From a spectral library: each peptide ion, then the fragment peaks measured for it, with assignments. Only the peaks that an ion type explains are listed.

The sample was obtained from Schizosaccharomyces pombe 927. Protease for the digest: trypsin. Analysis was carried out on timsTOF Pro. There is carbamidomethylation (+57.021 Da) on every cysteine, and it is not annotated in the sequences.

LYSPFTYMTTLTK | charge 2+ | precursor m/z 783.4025
[1202.61,100] [y10] / [1271.64,74] [y11-18] / [857.44,51] [y7] / [958.49,43] [y8] / [249.16,43] [a2] /
[694.38,28] [y6] / [645.32,23] [y11(2+)] / [592.81,20] [y10-18(2+)] / [709.36,19] [b6] / [462.29,16] [y4] /
[277.15,12] [b2] / [364.18,11] [b3] / [563.34,9] [y5] / [332.16,9] [int SPF]
Confidence in the match: near certain